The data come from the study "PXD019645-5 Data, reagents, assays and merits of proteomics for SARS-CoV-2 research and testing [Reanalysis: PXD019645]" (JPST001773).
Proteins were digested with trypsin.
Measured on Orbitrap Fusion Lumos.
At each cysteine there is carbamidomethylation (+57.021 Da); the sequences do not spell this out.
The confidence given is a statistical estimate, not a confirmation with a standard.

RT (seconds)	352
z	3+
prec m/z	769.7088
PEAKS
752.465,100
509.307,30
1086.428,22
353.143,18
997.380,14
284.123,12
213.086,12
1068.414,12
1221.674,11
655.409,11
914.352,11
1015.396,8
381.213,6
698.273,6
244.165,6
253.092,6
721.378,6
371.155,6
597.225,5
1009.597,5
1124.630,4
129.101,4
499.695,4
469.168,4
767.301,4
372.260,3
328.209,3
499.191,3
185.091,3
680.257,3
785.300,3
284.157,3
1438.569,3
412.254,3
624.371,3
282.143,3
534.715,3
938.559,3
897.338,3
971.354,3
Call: DHTDQTSETAPDASVPPSVKPK
Est. probability: 99%
Modified residues: none; Elemental formula: C97H155N27O38; Theoretical neutral mass: 2306.1026 Da; Explained intensity: 91%; Backbone bonds with an ion: 15 of 21; Neutral mass: 2306.105 Da; Order not shown by the fragments: D1-H2, T3-D4, S14-V15, P17-V19, P21-K22
Peaks accounted for: 752.465 = y7; 509.307 = int(PPSVK); 1086.428 = b10; 997.380 = b9-H2O; 284.123 = int(APD); 213.086 = int(PD); 1068.414 = b10-H2O; 1221.674 = y12; 655.409 = y6; 914.352 = b8; 1015.396 = b9; 381.213 = int(SVPP); 698.273 = b6; 244.165 = y2; 253.092 = b2; 371.155 = int(PDAS); 597.225 = b5; 1009.597 = y10; 1124.630 = y11; 129.101 = y1-H2O; 499.695 = b9-NH3++; 469.168 = b4; 767.301 = b7-H2O; 372.260 = y3; 328.209 = y6++; 499.191 = b9-H2O++; 185.091 = int(PS); 680.257 = b6-H2O; 785.300 = b7; 284.157 = int(SVP); 1438.569 = b14-H2O; 412.254 = int(PSVK); 282.143 = int(PPS); 534.715 = b10-H2O++; 938.559 = y9